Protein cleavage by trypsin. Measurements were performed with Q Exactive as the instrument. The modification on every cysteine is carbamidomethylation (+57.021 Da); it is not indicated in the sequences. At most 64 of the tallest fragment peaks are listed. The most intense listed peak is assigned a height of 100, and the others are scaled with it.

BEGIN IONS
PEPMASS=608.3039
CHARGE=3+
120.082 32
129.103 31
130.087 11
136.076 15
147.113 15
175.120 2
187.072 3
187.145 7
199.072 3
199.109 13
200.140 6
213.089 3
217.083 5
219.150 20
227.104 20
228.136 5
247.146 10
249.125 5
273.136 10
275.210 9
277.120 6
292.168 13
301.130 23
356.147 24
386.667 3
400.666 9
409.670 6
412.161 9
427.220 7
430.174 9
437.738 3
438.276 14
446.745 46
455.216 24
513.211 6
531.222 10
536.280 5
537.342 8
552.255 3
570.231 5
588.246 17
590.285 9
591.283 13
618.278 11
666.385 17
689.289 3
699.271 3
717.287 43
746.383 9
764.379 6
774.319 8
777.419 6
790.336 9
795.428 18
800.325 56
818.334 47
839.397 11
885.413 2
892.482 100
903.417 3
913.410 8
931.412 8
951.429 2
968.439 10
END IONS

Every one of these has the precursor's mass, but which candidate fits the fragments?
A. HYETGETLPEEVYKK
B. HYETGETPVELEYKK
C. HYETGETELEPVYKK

A - HYETGETLPEEVYKK. Matches (b and y ions) = 16 for A, 10 for B and 11 for C.

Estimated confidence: firm
Matched peaks:
* 129.10 = y1-H2O
* 130.09 = y1-NH3
* 136.08 = immonium Y
* 147.11 = y1
* 187.07 = internal GE
* 199.11 = internal PE-CO
* 227.10 = internal PE
* 273.14 = a2
* 275.21 = y2
* 292.17 = internal YK
* 301.13 = b2
* 356.15 = internal PEE
* 400.67 = b7-H2O^2
* 409.67 = b7^2
* 412.16 = b3-H2O
* 430.17 = b3
* 437.74 = y7-H2O^2
* 438.28 = y3
* 446.75 = y7^2
* 455.22 = internal PEEV
* 513.21 = b4-H2O
* 531.22 = b4
* 537.34 = y4
* 570.23 = b5-H2O
* 588.25 = b5
* 618.28 = internal PEEVY
* 666.39 = y5
* 689.29 = a6
* 699.27 = b6-H2O
* 717.29 = b6
* 777.42 = y6-H2O
* 790.34 = a7
* 795.43 = y6
* 800.33 = b7-H2O
* 818.33 = b7
* 892.48 = y7
* 913.41 = b8-H2O
* 931.41 = b8